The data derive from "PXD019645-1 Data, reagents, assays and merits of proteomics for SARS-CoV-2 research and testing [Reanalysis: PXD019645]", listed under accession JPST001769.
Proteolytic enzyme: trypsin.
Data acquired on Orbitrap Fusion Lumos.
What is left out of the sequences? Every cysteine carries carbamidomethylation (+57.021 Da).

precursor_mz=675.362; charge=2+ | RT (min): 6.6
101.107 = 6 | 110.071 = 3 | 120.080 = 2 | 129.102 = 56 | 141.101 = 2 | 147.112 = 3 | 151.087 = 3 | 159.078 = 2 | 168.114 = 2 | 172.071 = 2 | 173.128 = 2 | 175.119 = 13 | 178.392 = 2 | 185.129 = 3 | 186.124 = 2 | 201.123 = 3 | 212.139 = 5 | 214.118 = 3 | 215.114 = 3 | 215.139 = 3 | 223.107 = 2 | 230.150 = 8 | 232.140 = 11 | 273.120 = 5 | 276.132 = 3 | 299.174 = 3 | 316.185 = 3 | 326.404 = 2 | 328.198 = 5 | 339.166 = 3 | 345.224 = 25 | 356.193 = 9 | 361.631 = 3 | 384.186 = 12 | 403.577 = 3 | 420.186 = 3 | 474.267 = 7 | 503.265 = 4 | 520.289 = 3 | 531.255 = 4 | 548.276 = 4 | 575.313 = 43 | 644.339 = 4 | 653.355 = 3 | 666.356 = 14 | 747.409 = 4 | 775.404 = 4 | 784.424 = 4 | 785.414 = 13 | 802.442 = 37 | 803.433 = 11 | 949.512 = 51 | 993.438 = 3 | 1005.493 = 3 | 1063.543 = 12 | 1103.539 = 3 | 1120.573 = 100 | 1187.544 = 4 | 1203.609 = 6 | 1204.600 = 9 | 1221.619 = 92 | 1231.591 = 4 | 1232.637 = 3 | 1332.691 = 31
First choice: KTGNFQVTELGR
Estimated confidence: confident, 99%
Elemental formula: C58H96N18O19
Calculated monoisotopic mass: 1348.7099 Da
Bond coverage: 10 of 11
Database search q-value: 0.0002
Peak assignments: y10 (1120.573) | y11 (1221.619) | y8 (949.512) | y5 (575.313) | y7 (802.442) | y3 (345.224) | precursor-H2O++ (666.356) | y7-NH3 (785.414) | y1 (175.119) | b4-NH3 (384.186) | y9 (1063.543) | y2 (232.140) | y11-NH3 (1204.600) | b2 (230.150) | y4 (474.267) | y11-H2O (1203.609) | a1 (101.107) | b2-H2O (212.139) | y3-NH3 (328.198) | internal TGN (273.120) | b7 (775.404) | y7-H2O (784.424) | b5-NH3 (531.255) | a7 (747.409) | b5 (548.276) | internal TGNF (420.186) | a5 (520.289) | y10-NH3 (1103.539) | b9 (1005.493) | y2-NH3 (215.114) | internal FQ (276.132) | internal VT (201.123) | internal GN (172.071) | internal VT-CO (173.128) | internal TG (159.078) | F immonium (120.080)